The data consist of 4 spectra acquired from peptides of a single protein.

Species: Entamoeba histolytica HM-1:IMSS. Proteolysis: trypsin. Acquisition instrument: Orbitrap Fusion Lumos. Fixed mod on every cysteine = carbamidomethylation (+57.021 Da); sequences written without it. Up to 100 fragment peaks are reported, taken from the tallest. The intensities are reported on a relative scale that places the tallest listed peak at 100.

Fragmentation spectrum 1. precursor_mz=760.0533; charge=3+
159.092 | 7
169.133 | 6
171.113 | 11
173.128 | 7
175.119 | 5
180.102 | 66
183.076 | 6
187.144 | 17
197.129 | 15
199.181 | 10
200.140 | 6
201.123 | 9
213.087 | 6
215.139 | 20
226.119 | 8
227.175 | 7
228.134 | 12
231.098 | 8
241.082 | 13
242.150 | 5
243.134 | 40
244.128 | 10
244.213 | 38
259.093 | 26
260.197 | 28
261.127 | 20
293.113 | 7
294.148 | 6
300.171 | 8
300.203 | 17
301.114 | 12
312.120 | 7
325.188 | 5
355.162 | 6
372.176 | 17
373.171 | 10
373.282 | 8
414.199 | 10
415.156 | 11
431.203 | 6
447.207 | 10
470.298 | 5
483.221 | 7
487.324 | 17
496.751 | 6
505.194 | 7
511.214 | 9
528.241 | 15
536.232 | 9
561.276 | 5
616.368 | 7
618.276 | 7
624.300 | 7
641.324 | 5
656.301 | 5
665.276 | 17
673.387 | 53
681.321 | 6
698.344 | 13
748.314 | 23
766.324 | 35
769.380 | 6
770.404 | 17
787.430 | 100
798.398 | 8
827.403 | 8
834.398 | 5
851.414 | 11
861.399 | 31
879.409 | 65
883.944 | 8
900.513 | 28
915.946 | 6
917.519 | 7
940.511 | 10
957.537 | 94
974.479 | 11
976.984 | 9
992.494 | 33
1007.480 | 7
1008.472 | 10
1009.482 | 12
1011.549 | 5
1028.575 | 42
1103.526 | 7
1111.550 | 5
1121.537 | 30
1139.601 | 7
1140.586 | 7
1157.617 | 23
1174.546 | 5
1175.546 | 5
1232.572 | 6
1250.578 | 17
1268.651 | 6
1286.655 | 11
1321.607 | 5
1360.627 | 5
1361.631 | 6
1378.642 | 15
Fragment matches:
y2 260.197
y3 373.282
y3^2 187.144
y4 487.324
y5 616.368
y6 673.387
y7 787.430
y8 900.513
y9 957.537
y10 1028.575
y11 1157.617
y12 1286.655
b2 244.128
b3 373.171
b4 536.232
b5 665.276
b6 766.324
b7 879.409
b8 992.494
b8^2 496.751
b9 1121.537
b9^2 561.276
b10 1250.578
b11 1321.607
b12 1378.642
y4-NH3 470.298
y5-NH3^2 300.171
y7-NH3 770.404
y9-NH3 940.511
y10-NH3 1011.549
y11-H2O 1139.601
y11-NH3 1140.586
y12-H2O 1268.651
b2-H2O 226.119
b3-H2O 355.162
b6-H2O 748.314
b7-H2O 861.399
b7-H2O^2 431.203
b8-H2O 974.479
b9-H2O 1103.526
b10-H2O 1232.572
b12-H2O 1360.627
a7 851.414
GL internal 171.113
TI-H2O internal 197.129
IL-CO internal 199.181
LN-CO internal 200.140
ET-H2O internal 213.087
TI internal 215.139
IL internal 227.175
LN internal 228.134
ET internal 231.098
EE-H2O internal 241.082
AGL internal 242.150
LE internal 243.134
EE internal 259.093
EY internal 293.113
NGE internal 301.114
LEE internal 372.176
LNGE internal 414.199
NGEN internal 415.156
b12-H2O M+1 1361.631
Best hit: DKEYETILEEAGLNGENIIK (secure)

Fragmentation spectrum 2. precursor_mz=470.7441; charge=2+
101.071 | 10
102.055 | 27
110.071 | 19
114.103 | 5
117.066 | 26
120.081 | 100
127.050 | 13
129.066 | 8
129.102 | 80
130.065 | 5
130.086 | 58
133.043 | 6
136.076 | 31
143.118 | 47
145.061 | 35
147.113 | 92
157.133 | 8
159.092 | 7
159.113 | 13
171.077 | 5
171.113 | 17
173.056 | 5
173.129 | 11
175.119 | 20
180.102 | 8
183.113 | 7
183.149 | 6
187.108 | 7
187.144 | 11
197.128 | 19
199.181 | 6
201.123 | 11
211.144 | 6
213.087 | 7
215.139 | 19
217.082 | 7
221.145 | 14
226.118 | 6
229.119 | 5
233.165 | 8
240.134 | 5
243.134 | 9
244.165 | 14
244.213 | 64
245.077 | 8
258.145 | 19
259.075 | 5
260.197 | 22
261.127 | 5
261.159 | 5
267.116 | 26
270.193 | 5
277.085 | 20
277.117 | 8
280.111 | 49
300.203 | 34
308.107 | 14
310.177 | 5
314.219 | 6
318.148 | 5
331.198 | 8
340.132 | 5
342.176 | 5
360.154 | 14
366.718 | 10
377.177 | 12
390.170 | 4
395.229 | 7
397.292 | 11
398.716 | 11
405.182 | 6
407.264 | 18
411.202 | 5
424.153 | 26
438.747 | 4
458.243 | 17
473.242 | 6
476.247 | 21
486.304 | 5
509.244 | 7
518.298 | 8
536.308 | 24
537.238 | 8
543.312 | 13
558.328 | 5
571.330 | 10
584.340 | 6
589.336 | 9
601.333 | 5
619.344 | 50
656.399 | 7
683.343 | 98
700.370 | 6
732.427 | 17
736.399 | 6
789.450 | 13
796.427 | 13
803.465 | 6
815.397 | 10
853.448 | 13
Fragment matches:
y1 147.113
y2 260.197
y3 407.264
y4 536.308
y5 683.343
y5^2 342.176
y6 796.427
y6^2 398.716
y7 853.448
b2 145.061
b3 258.145
b4 405.182
y1-H2O 129.102
y1-NH3 130.086
y4-H2O 518.298
y5-CH4SO 619.344
y5-CH4SO^2 310.177
y6-CH4SO 732.427
y6-CH4SO^2 366.718
y7-CH4SO 789.450
b2-H2O 127.050
b3-H2O 240.134
a2 117.066
prec-CH4SO^2 438.747
GIM(+15.99) internal 318.148
IM(+15.99)E internal 390.170
M(+15.99)EF internal 424.153
IM(+15.99)EF internal 537.238
Imm-E 102.055
Imm-F 120.081
Best hit: SGIM(+15.99)EFIK (secure)

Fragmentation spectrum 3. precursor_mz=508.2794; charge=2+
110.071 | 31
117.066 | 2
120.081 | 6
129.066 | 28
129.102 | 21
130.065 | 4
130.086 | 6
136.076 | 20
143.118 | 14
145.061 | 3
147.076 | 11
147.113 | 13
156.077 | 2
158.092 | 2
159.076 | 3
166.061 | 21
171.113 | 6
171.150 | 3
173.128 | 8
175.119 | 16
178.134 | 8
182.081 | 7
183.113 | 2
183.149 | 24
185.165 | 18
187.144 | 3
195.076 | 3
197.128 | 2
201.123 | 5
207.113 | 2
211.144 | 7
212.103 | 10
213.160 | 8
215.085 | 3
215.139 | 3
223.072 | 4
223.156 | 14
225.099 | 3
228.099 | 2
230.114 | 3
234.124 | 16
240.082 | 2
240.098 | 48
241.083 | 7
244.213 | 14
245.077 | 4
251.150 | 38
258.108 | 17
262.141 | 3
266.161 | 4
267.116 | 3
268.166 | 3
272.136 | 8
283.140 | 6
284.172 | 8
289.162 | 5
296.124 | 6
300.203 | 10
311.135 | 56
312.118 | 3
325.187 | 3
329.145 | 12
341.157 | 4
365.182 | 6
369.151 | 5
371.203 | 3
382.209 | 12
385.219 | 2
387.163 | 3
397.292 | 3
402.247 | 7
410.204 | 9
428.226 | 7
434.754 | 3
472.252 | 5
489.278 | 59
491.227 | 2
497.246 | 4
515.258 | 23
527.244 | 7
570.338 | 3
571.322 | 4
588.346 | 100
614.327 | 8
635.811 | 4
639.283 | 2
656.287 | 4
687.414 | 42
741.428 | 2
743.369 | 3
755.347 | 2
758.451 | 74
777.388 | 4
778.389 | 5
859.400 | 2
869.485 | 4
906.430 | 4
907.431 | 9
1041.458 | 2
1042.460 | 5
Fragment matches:
y1 175.119
y2 289.162
y3 402.247
y4 489.278
y5 588.346
y6 687.414
y7 758.451
b2 258.108
b3 329.145
y1-NH3 158.092
y2-NH3 272.136
y3-NH3 385.219
y4-NH3 472.252
y5-H2O 570.338
y5-NH3 571.322
y7-NH3 741.428
y8-NH3 869.485
y8-H2O^2 434.754
b2-H2O 240.098
b2-NH3 241.083
b3-H2O 311.135
b3-NH3 312.118
b4-H2O 410.204
a2 230.114
AV-CO internal 143.118
AV internal 171.113
SL-CO internal 173.128
SL-H2O internal 183.113
SL internal 201.123
Best hit: EQAVVSLNR (secure)

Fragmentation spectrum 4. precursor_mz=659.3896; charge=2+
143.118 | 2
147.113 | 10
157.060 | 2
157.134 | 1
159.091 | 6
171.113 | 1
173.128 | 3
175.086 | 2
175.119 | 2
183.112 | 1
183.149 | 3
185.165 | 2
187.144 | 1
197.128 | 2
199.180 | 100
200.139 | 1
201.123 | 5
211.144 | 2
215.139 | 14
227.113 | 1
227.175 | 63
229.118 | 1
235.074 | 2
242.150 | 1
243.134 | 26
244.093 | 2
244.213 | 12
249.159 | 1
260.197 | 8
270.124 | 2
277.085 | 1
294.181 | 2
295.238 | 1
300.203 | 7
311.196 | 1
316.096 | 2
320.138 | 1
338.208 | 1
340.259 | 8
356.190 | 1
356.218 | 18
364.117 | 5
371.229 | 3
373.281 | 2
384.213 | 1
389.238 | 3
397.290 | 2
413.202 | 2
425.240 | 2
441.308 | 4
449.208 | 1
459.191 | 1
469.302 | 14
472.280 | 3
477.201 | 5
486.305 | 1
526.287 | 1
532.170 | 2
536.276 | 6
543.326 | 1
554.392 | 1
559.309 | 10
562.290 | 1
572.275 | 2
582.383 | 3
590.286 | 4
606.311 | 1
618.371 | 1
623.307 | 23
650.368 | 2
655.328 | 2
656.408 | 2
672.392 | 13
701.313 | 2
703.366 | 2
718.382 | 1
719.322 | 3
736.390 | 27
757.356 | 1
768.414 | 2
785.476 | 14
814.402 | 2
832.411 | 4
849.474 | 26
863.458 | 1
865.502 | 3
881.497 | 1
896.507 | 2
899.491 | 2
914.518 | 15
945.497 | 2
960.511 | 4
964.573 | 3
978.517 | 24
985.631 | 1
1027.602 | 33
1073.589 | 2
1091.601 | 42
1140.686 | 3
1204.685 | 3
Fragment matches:
y1 147.113
y2 260.197
y3 389.238
y4 536.276
y5 623.307
y6 736.390
y7 849.474
y7^2 425.240
y8 978.517
y9 1091.601
y10 1204.685
b2 227.175
b3 340.259
b4 469.302
b5 582.383
y3-H2O 371.229
y4-CH4SO 472.280
y5-CH4SO 559.309
y6-CH4SO 672.392
y6-H2O 718.382
y7-CH4SO 785.476
y8-CH4SO 914.518
y8-H2O 960.511
y9-CH4SO 1027.602
y9-H2O 1073.589
y10-CH4SO 1140.686
a2 199.180
a4 441.308
a5 554.392
IS-CO internal 173.128
IS-H2O internal 183.112
IS internal 201.123
LE-CO internal 215.139
SM(+15.99) internal 235.074
LE internal 243.134
M(+15.99)E internal 277.085
ILE-H2O internal 338.208
ILE internal 356.218
SM(+15.99)E internal 364.117
ISM(+15.99)E internal 477.201
Best hit: IILEIISM(+15.99)ELK (secure)

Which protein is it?
Uncharacterized protein (EHI_155250, C4LW78).

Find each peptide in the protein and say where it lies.
EQAVVSLNR (53-61), IILEIISMELK (167-177), SGIMEFIK (187-194), DKEYETILEEAGLNGENIIK (220-239).

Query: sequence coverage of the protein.
Sequence coverage: 48/351 residues, 14%.